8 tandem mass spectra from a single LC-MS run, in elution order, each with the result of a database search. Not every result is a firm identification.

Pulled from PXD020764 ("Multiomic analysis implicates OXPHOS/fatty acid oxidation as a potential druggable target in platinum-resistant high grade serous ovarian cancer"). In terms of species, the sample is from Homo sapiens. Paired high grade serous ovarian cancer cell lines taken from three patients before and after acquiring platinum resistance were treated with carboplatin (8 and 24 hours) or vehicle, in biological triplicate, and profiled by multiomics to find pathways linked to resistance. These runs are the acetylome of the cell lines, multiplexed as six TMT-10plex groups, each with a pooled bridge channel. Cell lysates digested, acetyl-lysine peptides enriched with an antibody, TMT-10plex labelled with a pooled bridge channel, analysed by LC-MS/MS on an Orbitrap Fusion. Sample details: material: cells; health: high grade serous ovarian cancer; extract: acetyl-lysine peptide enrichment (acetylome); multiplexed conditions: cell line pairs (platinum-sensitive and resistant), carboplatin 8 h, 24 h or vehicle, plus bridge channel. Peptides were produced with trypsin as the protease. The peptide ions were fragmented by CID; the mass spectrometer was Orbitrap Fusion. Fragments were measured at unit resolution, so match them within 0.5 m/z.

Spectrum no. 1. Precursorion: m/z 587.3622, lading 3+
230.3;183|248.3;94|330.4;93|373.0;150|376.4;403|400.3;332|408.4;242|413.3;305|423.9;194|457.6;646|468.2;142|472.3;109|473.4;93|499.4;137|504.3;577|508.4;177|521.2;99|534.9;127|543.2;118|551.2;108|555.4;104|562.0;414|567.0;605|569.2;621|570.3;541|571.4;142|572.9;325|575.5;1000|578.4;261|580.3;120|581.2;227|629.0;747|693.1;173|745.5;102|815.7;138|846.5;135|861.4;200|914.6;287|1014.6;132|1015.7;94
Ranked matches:
1. [TMT6plex]-C[Carbamidomethyl]PEQAVK[TMT6plex]LK[TMT6plex] (confidence 75%)
Assigned peaks:
230.3;183 = unknown|248.3;94 = unknown|330.4;93 = unknown|373.0;150 = b4++|376.4;403 = y1+|400.3;332 = unknown|408.4;242 = b5++|413.3;305 = unknown|423.9;194 = y3++|457.6;646 = unknown|468.2;142 = unknown|472.3;109 = unknown|473.4;93 = unknown|499.4;137 = unknown|504.3;577 = unknown|508.4;177 = unknown|521.2;99 = unknown|534.9;127 = unknown|543.2;118 = unknown|551.2;108 = unknown|555.4;104 = unknown|562.0;414 = unknown|567.0;605 = unknown|569.2;621 = unknown|570.3;541 = unknown|571.4;142 = unknown|572.9;325 = y6++|575.5;1000 = unknown|578.4;261 = unknown|580.3;120 = unknown|581.2;227 = unknown|629.0;747 = unknown|693.1;173 = b8++|745.5;102 = unknown|815.7;138 = b5+|846.5;135 = y3+|861.4;200 = unknown|914.6;287 = b6+|1014.6;132 = unknown|1015.7;94 = unknown

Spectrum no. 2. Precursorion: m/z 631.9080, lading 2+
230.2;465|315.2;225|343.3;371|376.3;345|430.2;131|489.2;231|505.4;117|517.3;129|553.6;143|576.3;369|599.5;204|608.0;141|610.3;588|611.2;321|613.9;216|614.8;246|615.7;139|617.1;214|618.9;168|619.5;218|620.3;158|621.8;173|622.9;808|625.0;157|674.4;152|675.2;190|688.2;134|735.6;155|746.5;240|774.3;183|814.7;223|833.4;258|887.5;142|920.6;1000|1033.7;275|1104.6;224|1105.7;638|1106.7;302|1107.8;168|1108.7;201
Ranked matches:
1. [TMT6plex]-ISSK[Acetyl]SLK[TMT6plex] (confidence 95%)
Modifications: a TMT 6/10/11-plex tag on the N-terminus, acetylation on K4 and a TMT 6/10/11-plex tag on K7; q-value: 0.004
Assigned peaks:
230.2;465 = unknown|315.2;225 = a1+|343.3;371 = b1+|376.3;345 = y1+|430.2;131 = b2+|489.2;231 = y2+ or a3+|505.4;117 = unknown|517.3;129 = b3+|553.6;143 = unknown|576.3;369 = y3+|599.5;204 = unknown|608.0;141 = unknown|610.3;588 = unknown|611.2;321 = unknown|613.9;216 = unknown|614.8;246 = unknown|615.7;139 = unknown|617.1;214 = unknown|618.9;168 = unknown|619.5;218 = unknown|620.3;158 = unknown|621.8;173 = unknown|622.9;808 = p-H2O++|625.0;157 = unknown|674.4;152 = unknown|675.2;190 = unknown|688.2;134 = unknown|735.6;155 = unknown|746.5;240 = y4+|774.3;183 = b5+|814.7;223 = unknown|833.4;258 = y5+|887.5;142 = b6+|920.6;1000 = y6+|1033.7;275 = unknown|1104.6;224 = unknown|1105.7;638 = unknown|1106.7;302 = unknown|1107.8;168 = unknown|1108.7;201 = unknown

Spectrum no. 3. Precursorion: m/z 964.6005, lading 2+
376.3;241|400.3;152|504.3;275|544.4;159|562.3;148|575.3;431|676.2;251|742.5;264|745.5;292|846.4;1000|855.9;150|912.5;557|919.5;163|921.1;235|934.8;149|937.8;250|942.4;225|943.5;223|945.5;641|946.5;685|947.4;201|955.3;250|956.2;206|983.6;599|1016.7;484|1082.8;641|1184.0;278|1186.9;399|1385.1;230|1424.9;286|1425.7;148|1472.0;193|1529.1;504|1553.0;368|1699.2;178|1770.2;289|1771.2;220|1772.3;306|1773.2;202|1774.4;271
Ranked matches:
1. [TMT6plex]-LTQGAVITLGK[Acetyl]AQK[TMT6plex] (confidence 55%)
Assigned peaks:
376.3;241 = y1+|400.3;152 = unknown|504.3;275 = y2+|544.4;159 = a3+|562.3;148 = unknown|575.3;431 = y3+|676.2;251 = unknown|742.5;264 = unknown|745.5;292 = y4+|846.4;1000 = unknown|855.9;150 = unknown|912.5;557 = b7+|919.5;163 = unknown|921.1;235 = unknown|934.8;149 = unknown|937.8;250 = unknown|942.4;225 = unknown|943.5;223 = unknown|945.5;641 = unknown|946.5;685 = unknown|947.4;201 = unknown|955.3;250 = unknown|956.2;206 = unknown|983.6;599 = unknown|1016.7;484 = y7+|1082.8;641 = unknown|1184.0;278 = unknown|1186.9;399 = unknown|1385.1;230 = unknown|1424.9;286 = b12+|1425.7;148 = b12+ isotope|1472.0;193 = unknown|1529.1;504 = unknown|1553.0;368 = b13+|1699.2;178 = unknown|1770.2;289 = unknown|1771.2;220 = unknown|1772.3;306 = unknown|1773.2;202 = unknown|1774.4;271 = unknown

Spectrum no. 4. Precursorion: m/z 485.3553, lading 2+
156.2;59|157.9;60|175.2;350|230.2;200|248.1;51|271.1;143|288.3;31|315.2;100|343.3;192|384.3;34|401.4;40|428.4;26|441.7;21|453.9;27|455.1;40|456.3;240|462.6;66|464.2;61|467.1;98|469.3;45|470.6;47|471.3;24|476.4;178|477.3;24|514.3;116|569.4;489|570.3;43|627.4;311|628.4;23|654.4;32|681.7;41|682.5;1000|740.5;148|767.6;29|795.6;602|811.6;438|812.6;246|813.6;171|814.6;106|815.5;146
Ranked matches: unassigned

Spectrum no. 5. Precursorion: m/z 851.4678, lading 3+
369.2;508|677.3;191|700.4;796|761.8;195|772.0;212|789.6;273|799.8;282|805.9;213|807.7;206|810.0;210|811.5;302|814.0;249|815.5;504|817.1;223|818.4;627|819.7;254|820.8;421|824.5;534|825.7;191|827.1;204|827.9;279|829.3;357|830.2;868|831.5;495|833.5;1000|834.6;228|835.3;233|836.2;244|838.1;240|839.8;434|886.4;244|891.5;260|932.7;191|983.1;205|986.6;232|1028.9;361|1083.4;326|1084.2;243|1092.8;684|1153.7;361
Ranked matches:
1. [TMT6plex]-LAAAISEVVSQTPASTTQAGAPPR (confidence 60%)
Assigned peaks:
369.2;508 = y3+|677.3;191 = unknown|700.4;796 = b12++|761.8;195 = unknown|772.0;212 = unknown|789.6;273 = unknown|799.8;282 = unknown|805.9;213 = unknown|807.7;206 = unknown|810.0;210 = unknown|811.5;302 = unknown|814.0;249 = unknown|815.5;504 = unknown|817.1;223 = unknown|818.4;627 = unknown|819.7;254 = unknown|820.8;421 = unknown|824.5;534 = unknown|825.7;191 = unknown|827.1;204 = unknown|827.9;279 = b15++|829.3;357 = unknown|830.2;868 = unknown|831.5;495 = unknown|833.5;1000 = unknown|834.6;228 = unknown|835.3;233 = unknown|836.2;244 = unknown|838.1;240 = unknown|839.8;434 = unknown|886.4;244 = unknown|891.5;260 = unknown|932.7;191 = unknown|983.1;205 = unknown|986.6;232 = unknown|1028.9;361 = b19++|1083.4;326 = unknown|1084.2;243 = unknown|1092.8;684 = b21++|1153.7;361 = y12+

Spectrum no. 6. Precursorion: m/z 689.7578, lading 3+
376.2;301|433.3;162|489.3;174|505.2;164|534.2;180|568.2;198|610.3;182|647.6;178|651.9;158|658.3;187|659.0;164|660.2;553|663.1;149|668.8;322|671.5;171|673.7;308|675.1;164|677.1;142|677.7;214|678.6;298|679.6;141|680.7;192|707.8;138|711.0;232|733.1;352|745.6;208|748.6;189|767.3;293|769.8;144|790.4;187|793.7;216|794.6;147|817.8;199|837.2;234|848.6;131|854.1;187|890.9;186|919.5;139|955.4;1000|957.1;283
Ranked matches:
1. [TMT6plex]-GGMQIFVK[TMT6plex]TLTGK[TMT6plex] (confidence 70%)
Assigned peaks:
376.2;301 = y1+|433.3;162 = y2+|489.3;174 = unknown|505.2;164 = unknown|534.2;180 = y3+|568.2;198 = unknown|610.3;182 = unknown|647.6;178 = y4+|651.9;158 = unknown|658.3;187 = unknown|659.0;164 = unknown|660.2;553 = b8++|663.1;149 = unknown|668.8;322 = unknown|671.5;171 = unknown|673.7;308 = unknown|675.1;164 = unknown|677.1;142 = unknown|677.7;214 = unknown|678.6;298 = unknown|679.6;141 = unknown|680.7;192 = unknown|707.8;138 = unknown|711.0;232 = b9++|733.1;352 = y9++|745.6;208 = unknown|748.6;189 = y5+|767.3;293 = b10++|769.8;144 = unknown|790.4;187 = unknown|793.7;216 = unknown|794.6;147 = unknown|817.8;199 = unknown|837.2;234 = unknown|848.6;131 = unknown|854.1;187 = unknown|890.9;186 = unknown|919.5;139 = unknown|955.4;1000 = unknown|957.1;283 = unknown

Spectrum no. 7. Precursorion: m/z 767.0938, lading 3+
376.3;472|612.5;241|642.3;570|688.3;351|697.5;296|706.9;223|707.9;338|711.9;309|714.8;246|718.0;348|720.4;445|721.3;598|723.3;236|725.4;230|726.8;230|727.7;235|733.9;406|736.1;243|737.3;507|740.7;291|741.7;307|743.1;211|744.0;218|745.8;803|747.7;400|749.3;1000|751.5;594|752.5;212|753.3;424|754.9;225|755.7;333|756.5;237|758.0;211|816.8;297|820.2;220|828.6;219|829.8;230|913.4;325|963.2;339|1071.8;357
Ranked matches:
1. [TMT6plex]-IFYVNYLSELSEHVK[TMT6plex] (confidence 35%)
Assigned peaks:
376.3;472 = y1+|612.5;241 = y3+|642.3;570 = unknown|688.3;351 = unknown|697.5;296 = unknown|706.9;223 = unknown|707.9;338 = unknown|711.9;309 = unknown|714.8;246 = unknown|718.0;348 = unknown|720.4;445 = unknown|721.3;598 = unknown|723.3;236 = unknown|725.4;230 = unknown|726.8;230 = unknown|727.7;235 = b10-H2O++|733.9;406 = unknown|736.1;243 = unknown|737.3;507 = unknown|740.7;291 = unknown|741.7;307 = y4+|743.1;211 = unknown|744.0;218 = unknown|745.8;803 = unknown|747.7;400 = unknown|749.3;1000 = unknown|751.5;594 = unknown|752.5;212 = unknown|753.3;424 = unknown|754.9;225 = unknown|755.7;333 = unknown|756.5;237 = unknown|758.0;211 = unknown|816.8;297 = unknown|820.2;220 = unknown|828.6;219 = y5+|829.8;230 = unknown|913.4;325 = b13++|963.2;339 = unknown|1071.8;357 = unknown

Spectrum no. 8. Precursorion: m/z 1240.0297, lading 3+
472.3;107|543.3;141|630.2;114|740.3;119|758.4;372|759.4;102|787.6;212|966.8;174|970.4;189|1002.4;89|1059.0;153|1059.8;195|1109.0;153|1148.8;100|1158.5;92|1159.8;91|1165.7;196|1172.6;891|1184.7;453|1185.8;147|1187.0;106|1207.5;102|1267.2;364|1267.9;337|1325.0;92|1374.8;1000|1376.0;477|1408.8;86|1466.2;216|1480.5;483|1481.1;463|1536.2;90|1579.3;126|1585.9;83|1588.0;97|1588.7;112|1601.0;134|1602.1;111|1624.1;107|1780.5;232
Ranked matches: unknown